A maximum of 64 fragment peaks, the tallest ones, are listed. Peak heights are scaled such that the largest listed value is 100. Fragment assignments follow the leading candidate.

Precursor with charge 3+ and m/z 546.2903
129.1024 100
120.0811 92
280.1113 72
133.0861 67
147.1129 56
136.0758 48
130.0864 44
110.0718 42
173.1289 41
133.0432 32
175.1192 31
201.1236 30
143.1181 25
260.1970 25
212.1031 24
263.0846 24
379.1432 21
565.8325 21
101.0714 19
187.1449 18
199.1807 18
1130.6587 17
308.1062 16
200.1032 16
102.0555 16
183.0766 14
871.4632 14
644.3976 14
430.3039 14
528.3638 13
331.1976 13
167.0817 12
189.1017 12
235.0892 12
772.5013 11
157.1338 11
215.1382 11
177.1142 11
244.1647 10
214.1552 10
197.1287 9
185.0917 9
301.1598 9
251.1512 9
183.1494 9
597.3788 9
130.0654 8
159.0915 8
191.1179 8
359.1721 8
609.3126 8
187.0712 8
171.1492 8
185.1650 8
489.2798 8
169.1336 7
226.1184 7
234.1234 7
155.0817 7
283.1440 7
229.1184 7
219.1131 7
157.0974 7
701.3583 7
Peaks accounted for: immonium Q 101.0714; immonium F 120.0811; y1-H2O 129.1024; y1-NH3 130.0864; a1 133.0432; y1 147.1129; y3²⁺ 187.1449; y2 260.1970; a2 280.1113; b2 308.1062; int PNF 359.1721; b3 379.1432; y4 430.3039; int NFKV 489.2798; y10²⁺ 565.8325; y6 644.3976; int PNFKVD 701.3583; y10 1130.6587
Ranking:
- C[+57.0215]FAQPNFKVDGILK - 99%
Elemental formula: C75H117N19O20S
Theoretical neutral mass: 1635.8443 Da
Error: +2.9 ppm
Share of listed intensity explained: 45%
From protein: Transformation/transcription domain-associated protein (TRRAP, Q9Y4A5)
Location: 3758-3771
Species: Homo sapiens
Observed mass: 1635.849 Da
Order not shown by the fragments: C1-F2, P5-K8, V9-D10

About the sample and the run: The material is from Homo sapiens. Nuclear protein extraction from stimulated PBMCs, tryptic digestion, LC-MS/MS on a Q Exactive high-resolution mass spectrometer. Recorded for this sample: material: peripheral blood mononuclear cells; treatment: inflammatory stimulation; extract: nuclear proteins; method: Q Exactive LC-MS/MS. Digest: trypsin. Precursor fragmentation: HCD.